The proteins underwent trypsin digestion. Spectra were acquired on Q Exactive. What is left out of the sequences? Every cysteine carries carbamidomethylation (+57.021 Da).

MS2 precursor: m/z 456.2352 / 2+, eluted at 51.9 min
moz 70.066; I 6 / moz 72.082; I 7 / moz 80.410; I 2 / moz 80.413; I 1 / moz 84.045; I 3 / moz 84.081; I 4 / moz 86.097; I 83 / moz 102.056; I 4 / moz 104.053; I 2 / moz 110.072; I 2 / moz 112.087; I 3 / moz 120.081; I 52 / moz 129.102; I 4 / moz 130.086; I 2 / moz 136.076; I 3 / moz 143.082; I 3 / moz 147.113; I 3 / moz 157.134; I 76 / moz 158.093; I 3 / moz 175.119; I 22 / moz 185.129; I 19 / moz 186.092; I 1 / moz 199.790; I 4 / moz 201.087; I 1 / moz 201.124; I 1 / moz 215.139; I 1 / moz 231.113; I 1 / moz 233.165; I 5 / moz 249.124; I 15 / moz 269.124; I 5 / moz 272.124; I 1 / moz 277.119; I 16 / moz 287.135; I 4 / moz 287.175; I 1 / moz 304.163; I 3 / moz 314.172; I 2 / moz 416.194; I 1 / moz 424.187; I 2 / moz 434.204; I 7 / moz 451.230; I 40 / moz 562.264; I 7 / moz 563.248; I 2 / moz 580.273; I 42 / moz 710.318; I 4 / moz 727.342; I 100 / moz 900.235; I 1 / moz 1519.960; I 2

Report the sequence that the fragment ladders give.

A neutral mass of 910.456 Da follows from the precursor at m/z 456.2352 with charge 2+.

We read the y series from the C-terminus, starting from water plus a proton (19.018):
y1 175.119: +156.101 = R
y2 304.163: +129.044 = E
y3 451.230: +147.067 = F
y4 580.273: +129.043 = E
y5 727.342: +147.069 = F
Step from the last y ion to MH+: 184.12 = a gap that fits A + L/I (order open)

So far the sequence reads (184.12 Da)FEFER, with masses in place of the unread parts.

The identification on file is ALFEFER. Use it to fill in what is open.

184.12 = AL (calculated 184.121)
Whole peptide: calculated 910.455 Da, measured 910.456.

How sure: secure
Matched peaks:
84.045	imm(E-H2O)
86.097	imm(L/I)
102.056	imm(E)
112.087	imm(R-NH3)
120.081	imm(F)
157.134	a2
158.093	y1-NH3
175.119	y1
185.129	b2
249.124	internal FE-CO
277.119	internal FE
287.135	y2-NH3
304.163	y2
424.187	internal FEF
434.204	y3-NH3
451.230	y3
562.264	y4-H2O
563.248	y4-NH3
580.273	y4
710.318	y5-NH3
727.342	y5